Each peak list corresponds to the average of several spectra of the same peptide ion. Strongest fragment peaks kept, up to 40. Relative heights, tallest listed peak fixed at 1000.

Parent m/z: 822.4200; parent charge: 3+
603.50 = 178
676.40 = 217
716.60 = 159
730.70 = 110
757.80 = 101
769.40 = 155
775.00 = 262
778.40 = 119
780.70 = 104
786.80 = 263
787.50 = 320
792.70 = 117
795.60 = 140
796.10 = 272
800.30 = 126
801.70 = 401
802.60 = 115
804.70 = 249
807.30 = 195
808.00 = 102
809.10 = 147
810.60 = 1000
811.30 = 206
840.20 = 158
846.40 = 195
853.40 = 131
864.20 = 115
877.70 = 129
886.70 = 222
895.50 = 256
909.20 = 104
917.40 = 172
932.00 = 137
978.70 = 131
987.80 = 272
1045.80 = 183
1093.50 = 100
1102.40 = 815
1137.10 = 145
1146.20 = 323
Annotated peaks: 603.50: y5; 676.40: b7; 716.60: y6; 775.00: y15 2+; 787.50: y7; 795.60: b17-H2O 2+; 804.70: b17 2+; 810.60: y16 2+; 840.20: b18 2+; 846.40: b9; 895.50: y18 2+; 917.40: b10; 932.00: b20 2+; 987.80: y20 2+; 1102.40: b23 2+; 1146.20: b24 2+
Rank 1: YGSAIALGIAC[Carbamidomethyl]ANSGSNAALDLLSR
Probability: 90%
Lower-ranked matches: none found
Modifications: carbamidomethylation on C11
Molecular formula: C104H173N31O36S
From protein: 26S proteasome regulatory subunit rpn2 (rpn2, O74762)
Taxon: Schizosaccharomyces pombe
Residues whose order the peaks leave open: Y1-I5, A6-L7, G8-I9, C11-N17, D21-L23

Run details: Biological source: Schizosaccharomyces pombe. Fragmentation method: CID. The fragment scans are low resolution (about ±0.5 m/z).